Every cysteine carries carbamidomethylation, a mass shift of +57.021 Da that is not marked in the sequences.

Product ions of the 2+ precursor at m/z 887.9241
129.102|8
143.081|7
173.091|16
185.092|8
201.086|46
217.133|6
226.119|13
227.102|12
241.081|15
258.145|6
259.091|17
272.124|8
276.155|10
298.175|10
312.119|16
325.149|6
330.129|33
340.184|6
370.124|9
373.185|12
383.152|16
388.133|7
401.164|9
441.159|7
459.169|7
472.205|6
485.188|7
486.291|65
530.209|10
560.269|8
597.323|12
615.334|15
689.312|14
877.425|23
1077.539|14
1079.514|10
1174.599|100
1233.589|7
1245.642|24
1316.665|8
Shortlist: {"AEEEAAPSIFDEPLEK": "99%"}
Mods: none; Molecular formula: C78H119N17O30; Theoretical neutral mass: 1773.8309 Da; Precursor error: +1.6 ppm; Bond coverage: 10 of 15; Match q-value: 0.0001; Protein match: Leiomodin-1 (Lmod1, A0A0G2K0D3); Protein's organism: Rattus norvegicus; Observed mass: 1773.834 Da; Stretches of unproven order: A1-E2, S8-I9, F10-D11, P13-L14, E15-K16
Peak identities:
129.102 y1-H2O
143.081 int. AA
173.091 a2
185.092 int. PS
201.086 b2
227.102 int. EP
241.081 int. EE-H2O
258.145 y2-H2O
259.091 int. EE
272.124 int. EAA
276.155 y2
298.175 int. PSI
312.119 b3-H2O
330.129 b3
340.184 int. EPL
370.124 int. EEE-H2O
388.133 int. EEE
401.164 int. EEAA
441.159 b4-H2O
459.169 b4
486.291 y4
530.209 b5
560.269 int. PSIFD
597.323 y5-H2O
615.334 y5
689.312 int. PSIFDE
877.425 y7
1077.539 y9
1174.599 y10
1245.642 y11
1316.665 y12

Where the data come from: The origin of the sample is Rattus norvegicus. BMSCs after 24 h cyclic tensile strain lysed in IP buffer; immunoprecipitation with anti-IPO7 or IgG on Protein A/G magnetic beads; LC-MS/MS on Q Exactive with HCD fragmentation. Sample conditions: material: bone marrow mesenchymal stem cells (lysate); pull-down: anti-IPO7 antibody; extract: immunoprecipitate. Enzymatic digestion was performed using trypsin. Spectra were acquired on Q Exactive. Fragment peaks have been charge-reduced to 1+ wherever their charge could be determined.